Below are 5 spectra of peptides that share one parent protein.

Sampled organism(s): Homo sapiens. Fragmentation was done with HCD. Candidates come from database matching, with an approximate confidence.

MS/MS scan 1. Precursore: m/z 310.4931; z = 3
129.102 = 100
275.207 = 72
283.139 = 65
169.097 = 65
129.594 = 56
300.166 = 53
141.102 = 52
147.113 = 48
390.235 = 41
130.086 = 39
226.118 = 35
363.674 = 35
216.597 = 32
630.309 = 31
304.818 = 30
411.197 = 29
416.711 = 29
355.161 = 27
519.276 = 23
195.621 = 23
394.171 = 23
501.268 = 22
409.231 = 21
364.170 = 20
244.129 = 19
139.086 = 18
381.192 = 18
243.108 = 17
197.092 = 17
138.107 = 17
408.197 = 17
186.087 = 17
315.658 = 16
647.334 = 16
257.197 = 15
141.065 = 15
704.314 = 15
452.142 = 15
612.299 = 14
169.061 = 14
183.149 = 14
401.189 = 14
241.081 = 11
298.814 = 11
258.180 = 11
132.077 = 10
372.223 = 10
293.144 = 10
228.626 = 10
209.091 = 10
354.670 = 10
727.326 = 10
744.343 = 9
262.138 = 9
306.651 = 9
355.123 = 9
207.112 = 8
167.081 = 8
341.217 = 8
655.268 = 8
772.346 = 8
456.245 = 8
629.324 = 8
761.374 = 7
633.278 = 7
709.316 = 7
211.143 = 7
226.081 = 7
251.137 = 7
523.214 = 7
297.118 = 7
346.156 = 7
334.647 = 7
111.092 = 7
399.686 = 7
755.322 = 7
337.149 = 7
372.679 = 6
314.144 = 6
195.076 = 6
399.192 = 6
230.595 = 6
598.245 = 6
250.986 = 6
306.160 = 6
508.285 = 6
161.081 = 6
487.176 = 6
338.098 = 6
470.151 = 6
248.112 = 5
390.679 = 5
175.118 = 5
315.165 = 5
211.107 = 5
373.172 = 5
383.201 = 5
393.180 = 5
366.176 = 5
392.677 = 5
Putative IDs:
  PANQEDKK (99%)
What each peak is:
129.102	y1-18
129.594	y2-17(2+)
130.086	y1-17
138.107	y2(2+)
141.102	a2
147.113	y1
169.097	b2
186.087	int. AN
195.621	y3(2+)
243.108	int. NQ
244.129	int. DK
251.137	y4-18(2+)
257.197	y2-18
258.180	y2-17
275.207	y2
283.139	b3
304.818	prec-17(3+)
314.144	int. ANQ
315.165	y5-18(2+)
315.658	y5-17(2+)
355.161	int. EDK-18
372.223	y3-18
372.679	y6-17(2+)
373.172	int. EDK
381.192	y6(2+)
383.201	a4
390.235	y3
394.171	b4-17
408.197	y7-17(2+)
411.197	b4
416.711	y7(2+)
487.176	int. NQED
501.268	y4-18
519.276	y4
523.214	b5-17
629.324	y5-18
630.309	y5-17
647.334	y5
655.268	b6
744.343	y6-17
761.374	y6

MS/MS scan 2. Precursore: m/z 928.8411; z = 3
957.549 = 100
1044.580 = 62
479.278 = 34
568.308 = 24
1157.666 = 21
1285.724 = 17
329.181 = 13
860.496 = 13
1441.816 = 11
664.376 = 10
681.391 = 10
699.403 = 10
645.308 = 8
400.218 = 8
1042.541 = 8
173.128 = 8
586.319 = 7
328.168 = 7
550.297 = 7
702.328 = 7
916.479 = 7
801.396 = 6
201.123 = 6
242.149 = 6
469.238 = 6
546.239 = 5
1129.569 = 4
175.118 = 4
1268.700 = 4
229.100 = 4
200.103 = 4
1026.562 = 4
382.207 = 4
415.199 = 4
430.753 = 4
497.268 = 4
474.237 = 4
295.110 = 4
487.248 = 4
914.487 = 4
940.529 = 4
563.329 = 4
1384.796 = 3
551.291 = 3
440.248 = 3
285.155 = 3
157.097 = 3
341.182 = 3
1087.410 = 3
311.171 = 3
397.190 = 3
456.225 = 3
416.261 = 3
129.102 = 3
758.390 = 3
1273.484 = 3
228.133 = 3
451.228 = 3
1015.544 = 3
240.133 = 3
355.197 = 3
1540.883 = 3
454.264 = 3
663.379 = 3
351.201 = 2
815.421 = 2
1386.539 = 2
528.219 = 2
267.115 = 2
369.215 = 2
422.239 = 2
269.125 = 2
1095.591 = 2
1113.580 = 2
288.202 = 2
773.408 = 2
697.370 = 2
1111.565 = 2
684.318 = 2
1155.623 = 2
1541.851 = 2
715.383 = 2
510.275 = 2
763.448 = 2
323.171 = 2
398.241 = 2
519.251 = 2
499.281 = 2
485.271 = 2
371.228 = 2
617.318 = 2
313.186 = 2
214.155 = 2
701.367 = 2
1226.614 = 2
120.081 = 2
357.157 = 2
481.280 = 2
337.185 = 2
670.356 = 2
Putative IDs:
  SLQASVLPMVSMVGVQLSPPVTFQLR (99%)
What each peak is:
120.081	F immonium
129.102	int. VG-28
157.097	int. VG
173.128	a2
175.118	y1
200.103	int. QA
201.123	b2
214.155	int. LQ-28
228.133	int. VQ
229.100	int. PM
242.149	int. LQ
285.155	int. GVQ
288.202	y2
311.171	b3-18
313.186	int. LQA
328.168	int. PMV
329.181	b3
371.228	int. ASVL
382.207	b4-18
398.241	int. GVQL
400.218	b4
415.199	int. PMVS
416.261	y3
422.239	y7-17(2+)
430.753	y7(2+)
469.238	b5-18
479.278	y8(2+)
487.248	b5
546.239	int. PMVSM
563.329	y4
568.308	b6-18
586.319	b6
645.308	int. PMVSMV
664.376	y5
670.356	int. PPVTFQ
681.391	b7-18
699.403	b7
763.448	y6
860.496	y7
940.529	y8-17
957.549	y8
1026.562	b10
1044.580	y9
1095.591	b11-18
1157.666	y10
1226.614	b12-18
1268.700	y11-17
1285.724	y11
1384.796	y12
1441.816	y13
1540.883	y14

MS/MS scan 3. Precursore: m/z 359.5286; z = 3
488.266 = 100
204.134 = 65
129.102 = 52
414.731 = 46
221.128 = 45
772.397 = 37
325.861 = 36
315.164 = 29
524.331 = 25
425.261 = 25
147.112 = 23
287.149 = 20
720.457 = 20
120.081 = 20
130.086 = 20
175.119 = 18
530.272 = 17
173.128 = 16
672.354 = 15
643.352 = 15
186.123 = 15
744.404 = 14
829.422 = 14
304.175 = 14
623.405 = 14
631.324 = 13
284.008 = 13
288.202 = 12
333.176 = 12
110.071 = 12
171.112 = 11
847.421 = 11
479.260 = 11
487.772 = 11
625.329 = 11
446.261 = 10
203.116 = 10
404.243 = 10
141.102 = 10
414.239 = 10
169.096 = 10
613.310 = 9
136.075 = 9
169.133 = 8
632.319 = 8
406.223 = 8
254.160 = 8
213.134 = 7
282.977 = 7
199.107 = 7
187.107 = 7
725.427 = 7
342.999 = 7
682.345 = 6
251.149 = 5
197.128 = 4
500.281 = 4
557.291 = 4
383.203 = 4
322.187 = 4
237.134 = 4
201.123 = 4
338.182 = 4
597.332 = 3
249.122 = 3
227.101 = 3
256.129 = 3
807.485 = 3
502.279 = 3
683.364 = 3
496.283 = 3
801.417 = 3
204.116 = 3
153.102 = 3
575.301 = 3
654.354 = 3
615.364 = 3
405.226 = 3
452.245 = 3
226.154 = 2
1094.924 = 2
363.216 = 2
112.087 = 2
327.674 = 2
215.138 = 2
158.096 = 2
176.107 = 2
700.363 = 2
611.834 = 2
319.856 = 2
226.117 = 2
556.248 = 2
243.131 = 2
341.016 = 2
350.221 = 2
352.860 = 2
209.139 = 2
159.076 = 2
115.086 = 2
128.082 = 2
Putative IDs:
  TFRPQ[+0.9840]LEGK (99%)
What each peak is:
112.087	R-17 immonium
120.081	F immonium
129.102	y1-18
130.086	y1-17
147.112	y1
186.123	y2-18
187.107	y2-17
199.107	int. PQ[+0.9840]-28
203.116	b3(2+)
204.134	y2
221.128	a2
227.101	int. PQ[+0.9840]
243.131	b4-17(2+)
249.122	b2
254.160	int. RP
304.175	int. FR
315.164	y3-18
327.674	y6-18(2+)
333.176	y3
383.203	int. RPQ[+0.9840]
405.226	b3
406.223	y7-17(2+)
414.731	y7(2+)
446.261	y4
479.260	y8-18(2+)
488.266	y8(2+)
502.279	b4
530.272	int. FRPQ[+0.9840]
557.291	y5-18
575.301	y5
613.310	b5-18
631.324	b5
654.354	y6-18
672.354	y6
744.404	b6

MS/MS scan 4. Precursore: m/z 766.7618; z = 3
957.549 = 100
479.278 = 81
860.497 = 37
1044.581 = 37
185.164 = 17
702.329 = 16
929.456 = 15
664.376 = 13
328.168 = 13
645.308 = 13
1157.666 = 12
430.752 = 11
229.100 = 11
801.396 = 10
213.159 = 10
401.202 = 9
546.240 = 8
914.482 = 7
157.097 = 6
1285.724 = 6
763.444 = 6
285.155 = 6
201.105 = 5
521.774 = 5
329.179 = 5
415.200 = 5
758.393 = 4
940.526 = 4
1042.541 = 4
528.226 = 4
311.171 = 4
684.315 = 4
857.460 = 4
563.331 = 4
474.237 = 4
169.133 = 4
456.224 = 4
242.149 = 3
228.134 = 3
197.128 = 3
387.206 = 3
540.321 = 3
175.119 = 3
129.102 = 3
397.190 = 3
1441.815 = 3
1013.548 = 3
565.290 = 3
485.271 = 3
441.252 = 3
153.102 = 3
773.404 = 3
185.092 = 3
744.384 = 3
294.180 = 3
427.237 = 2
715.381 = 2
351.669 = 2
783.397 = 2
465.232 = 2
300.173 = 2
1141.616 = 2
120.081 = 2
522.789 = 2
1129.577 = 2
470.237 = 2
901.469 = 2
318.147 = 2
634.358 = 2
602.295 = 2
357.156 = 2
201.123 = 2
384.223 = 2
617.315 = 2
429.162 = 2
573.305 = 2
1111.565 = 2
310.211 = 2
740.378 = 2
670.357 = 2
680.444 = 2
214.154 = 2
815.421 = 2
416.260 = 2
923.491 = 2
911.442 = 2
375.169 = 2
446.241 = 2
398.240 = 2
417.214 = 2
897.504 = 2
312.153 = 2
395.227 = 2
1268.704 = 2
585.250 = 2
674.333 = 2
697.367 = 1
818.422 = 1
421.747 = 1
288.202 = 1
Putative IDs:
  VLPMVSMVGVQLSPPVTFQLR (99%)
What each peak is:
120.081	F immonium
129.102	int. VG-28
157.097	int. VG
169.133	int. PV-28
175.119	y1
185.092	int. SP
185.164	a2
197.128	int. PV
201.105	int. PM-28
201.123	int. LS
213.159	b2
214.154	int. QL-28
228.134	int. VQ
229.100	int. PM
242.149	int. QL
285.155	int. GVQ
288.202	y2
294.180	int. PPV
310.211	b3
311.171	int. QLS-18
318.147	int. MVS
328.168	int. PMV
329.179	int. QLS
375.169	int. SMVG
384.223	int. VGVQ
387.206	int. MVGV
395.227	int. LSPP
398.240	int. GVQL
415.200	int. PMVS
416.260	y3
417.214	int. VSMV
421.747	y7-18(2+)
430.752	y7(2+)
441.252	b4
479.278	y8(2+)
522.789	y9(2+)
540.321	b5
546.240	int. PMVSM
563.331	y4
573.305	int. PVTFQ
634.358	y11-18(2+)
645.308	int. PMVSMV
664.376	y5
670.357	int. PPVTFQ
740.378	b7-18
758.393	b7
763.444	y6
857.460	b8
860.497	y7
914.482	b9
940.526	y8-17
957.549	y8
1013.548	b10
1044.581	y9
1141.616	b11
1157.666	y10
1268.704	y11-17
1285.724	y11
1441.815	y13

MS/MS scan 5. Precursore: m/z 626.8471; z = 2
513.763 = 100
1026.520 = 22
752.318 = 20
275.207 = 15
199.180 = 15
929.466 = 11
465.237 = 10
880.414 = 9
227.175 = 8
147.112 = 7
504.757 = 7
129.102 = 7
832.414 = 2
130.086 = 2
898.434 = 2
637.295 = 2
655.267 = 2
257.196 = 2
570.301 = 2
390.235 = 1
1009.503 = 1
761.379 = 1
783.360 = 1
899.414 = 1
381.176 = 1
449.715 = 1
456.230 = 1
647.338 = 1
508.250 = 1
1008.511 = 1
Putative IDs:
  ILPPANQEDKK (99%)
What each peak is:
129.102	y1-18
130.086	y1-17
147.112	y1
199.180	a2
227.175	b2
257.196	y2-18
275.207	y2
390.235	y3
456.230	y8-18(2+)
465.237	y8(2+)
504.757	y9-18(2+)
508.250	int. PPANQ
513.763	y9(2+)
570.301	y10(2+)
637.295	int. PPANQE
647.338	y5
655.267	int. PANQED
761.379	y6
832.414	y7
929.466	y8
1008.511	y9-18
1026.520	y9

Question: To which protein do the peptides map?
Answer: Nucleoplasmin-2 (NPM2, Q86SE8).

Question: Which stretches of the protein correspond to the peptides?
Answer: TFRPQLEGK (31-39), ILPPANQEDKK (64-74), PANQEDKK (67-74), SLQASVLPMVSMVGVQLSPPVTFQLR (82-107), VLPMVSMVGVQLSPPVTFQLR (87-107).

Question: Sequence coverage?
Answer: Coverage 21% (46/214 residues).